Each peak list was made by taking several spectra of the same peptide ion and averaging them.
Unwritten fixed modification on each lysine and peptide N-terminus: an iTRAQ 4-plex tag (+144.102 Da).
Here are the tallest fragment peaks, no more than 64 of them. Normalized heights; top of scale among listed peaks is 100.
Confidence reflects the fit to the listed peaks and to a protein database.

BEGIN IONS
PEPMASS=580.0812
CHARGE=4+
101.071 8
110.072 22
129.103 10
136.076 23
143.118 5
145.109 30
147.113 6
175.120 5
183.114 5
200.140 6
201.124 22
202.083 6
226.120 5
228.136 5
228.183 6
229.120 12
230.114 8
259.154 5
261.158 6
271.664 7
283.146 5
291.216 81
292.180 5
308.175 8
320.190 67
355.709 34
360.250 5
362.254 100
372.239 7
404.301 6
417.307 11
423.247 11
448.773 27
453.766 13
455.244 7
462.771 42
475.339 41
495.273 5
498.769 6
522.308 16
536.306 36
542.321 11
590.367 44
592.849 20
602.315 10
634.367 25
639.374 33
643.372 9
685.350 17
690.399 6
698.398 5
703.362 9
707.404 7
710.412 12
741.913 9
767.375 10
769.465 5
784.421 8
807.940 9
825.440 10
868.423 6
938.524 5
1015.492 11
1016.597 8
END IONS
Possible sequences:
  KPWSHFLTQSNIDIAK (0.99)
Formula: C99[13C]9H169N26[15N]3O27
Monoisotopic mass: 2316.2956 Da
Bond coverage: 11 of 15
Stretches of unproven order: P2-H5, S10-N11
Fragment assignments: 291.22 y1; 362.25 y2; 475.34 y3; 590.37 y4; 417.31 b1; 462.77 b5++; 536.31 b6++; 592.85 b7++; 643.37 b8++; 707.40 b9++; 807.94 b11++; 769.47 b4-H2O; 453.77 b5-H2O++; 634.37 b8-H2O++; 698.40 b9-H2O++; 741.91 b10-H2O++; 200.14 int(NI-CO); 201.12 int(ID-CO); 202.08 int(SN); 228.14 int(NI); 229.12 int(ID); 230.11 int(TQ); 261.16 int(FL); 101.07 immonium Q; 110.07 immonium H; 145.11 intact tag

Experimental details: Source species: Plasmodium falciparum. MS/MS fragmentation: HCD.